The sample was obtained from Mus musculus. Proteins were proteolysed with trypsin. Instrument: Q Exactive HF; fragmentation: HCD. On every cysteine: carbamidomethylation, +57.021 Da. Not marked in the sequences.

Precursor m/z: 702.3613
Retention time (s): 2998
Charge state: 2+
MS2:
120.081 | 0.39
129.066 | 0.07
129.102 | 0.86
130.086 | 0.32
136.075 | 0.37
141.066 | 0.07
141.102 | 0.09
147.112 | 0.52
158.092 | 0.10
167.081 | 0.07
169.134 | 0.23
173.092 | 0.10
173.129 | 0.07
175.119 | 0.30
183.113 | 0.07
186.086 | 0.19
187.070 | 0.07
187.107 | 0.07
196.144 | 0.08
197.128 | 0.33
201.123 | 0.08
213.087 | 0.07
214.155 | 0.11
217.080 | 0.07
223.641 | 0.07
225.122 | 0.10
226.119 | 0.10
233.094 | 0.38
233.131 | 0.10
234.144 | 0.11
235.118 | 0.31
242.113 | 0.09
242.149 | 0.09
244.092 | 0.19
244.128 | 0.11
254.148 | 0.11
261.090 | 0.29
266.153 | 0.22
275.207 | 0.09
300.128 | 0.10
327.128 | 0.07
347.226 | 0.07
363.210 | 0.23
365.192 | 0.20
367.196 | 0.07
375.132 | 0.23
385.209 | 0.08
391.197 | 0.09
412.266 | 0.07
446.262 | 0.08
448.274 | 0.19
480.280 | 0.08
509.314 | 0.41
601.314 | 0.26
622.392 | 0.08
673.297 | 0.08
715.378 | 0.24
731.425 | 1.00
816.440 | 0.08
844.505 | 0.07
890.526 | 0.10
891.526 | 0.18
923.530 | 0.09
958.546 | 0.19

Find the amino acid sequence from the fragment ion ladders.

The precursor, m/z 702.3613 with charge state 2+, has neutral mass 1402.708 Da.

In the y series, reading runs from the C-terminus and begins at water plus a proton (19.018):
y1 147.112: +128.094 = K
y2 234.144: +87.032 = S
y3 347.226: +113.082 = L/I
y4 448.274: +101.048 = T
y? 731.425: +283.151 = maybe P + W; order not shown
y? 844.505: +113.080 = L/I
y? 958.546: +114.041 = N
Remaining mass between the last y ion and MH+: 445.17 = a gap, left open

b series, N-terminal end first, starting from the mass of a proton (1.007):
b2 261.090: +260.083 = maybe E + M; order not shown
b3 375.132: +114.042 = N
b? 673.297: +298.165 = a gap, left open

Given the precursor mass, the b ion at 375.132 and the y ion at 958.546 break bonds that are 71.04 apart: A

From these steps alone: [gap 260.083]NANL[gap 283.151]TLSK. Each L may be isoleucine.

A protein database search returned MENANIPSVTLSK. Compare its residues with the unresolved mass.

260.083 Da is ME, whose residues add up to 260.083.
283.151 Da is PSV, whose residues add up to 283.153.
The whole peptide comes to 1402.713 Da, against 1402.708 measured.

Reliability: 99%
Matched peaks:
  129.102 y1-H2O
  130.086 y1-NH3
  147.112 y1
  233.094 a2
  234.144 y2
  261.090 b2
  300.128 internal NAN
  347.226 y3
  375.132 b3
  448.274 y4
  673.297 b6
  731.425 y7
  844.505 y8
  958.546 y9